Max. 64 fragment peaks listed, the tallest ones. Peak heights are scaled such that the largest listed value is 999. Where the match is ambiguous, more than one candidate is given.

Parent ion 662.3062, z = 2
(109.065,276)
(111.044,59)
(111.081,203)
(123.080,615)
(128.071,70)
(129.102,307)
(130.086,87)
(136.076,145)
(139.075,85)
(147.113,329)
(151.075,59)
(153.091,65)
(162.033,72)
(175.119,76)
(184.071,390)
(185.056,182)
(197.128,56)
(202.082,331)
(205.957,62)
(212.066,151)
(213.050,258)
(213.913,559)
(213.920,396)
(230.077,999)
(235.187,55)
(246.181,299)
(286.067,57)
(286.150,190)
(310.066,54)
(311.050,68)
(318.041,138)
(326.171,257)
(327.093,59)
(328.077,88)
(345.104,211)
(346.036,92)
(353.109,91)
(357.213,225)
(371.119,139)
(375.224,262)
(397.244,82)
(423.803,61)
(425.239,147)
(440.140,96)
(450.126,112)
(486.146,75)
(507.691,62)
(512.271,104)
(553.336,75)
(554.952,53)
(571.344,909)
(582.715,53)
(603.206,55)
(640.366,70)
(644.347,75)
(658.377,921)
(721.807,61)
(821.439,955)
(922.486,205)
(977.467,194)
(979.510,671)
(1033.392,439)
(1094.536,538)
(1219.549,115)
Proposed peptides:
1. NDDGTYSPVEVK: secure
Modified residues: none | Backbone bonds with an ion: 9 of 11 | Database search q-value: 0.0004 | Protein's organism: Synechocystis sp.
Matched peaks:
* 129.102 = y1-H2O
* 130.086 = y1-NH3
* 136.076 = Y immonium
* 147.113 = y1
* 197.128 = internal-PV
* 202.082 = a2
* 212.066 = b2-H2O
* 213.050 = b2-NH3
* 230.077 = b2
* 246.181 = y2
* 326.171 = internal-PVE
* 327.093 = b3-H2O
* 328.077 = b3-NH3
* 345.104 = b3
* 357.213 = y3-H2O
* 375.224 = y3
* 425.239 = internal-PVEV
* 486.146 = b5-NH3
* 553.336 = y5-H2O
* 571.344 = y5
* 640.366 = y6-H2O
* 658.377 = y6
* 821.439 = y7
* 922.486 = y8
* 979.510 = y9
* 1094.536 = y10

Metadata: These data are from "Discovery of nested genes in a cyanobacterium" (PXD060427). The sample derives from Synechocystis sp. PCC 6803. Experimental condition: strain: PCC 6803 wild type; material: cells; genotype: wild type carrying rhamnose-inducible FLAG-tagged protein plasmid; medium: CD medium, high-density cultivation; time: 24 h after rhamnose induction; extract: anti-FLAG co-immunoprecipitation eluate. The sample was digested using trypsin. Spectra from Q Exactive HF. Where isotope peaks gave a fragment's charge, it was converted to its singly charged m/z.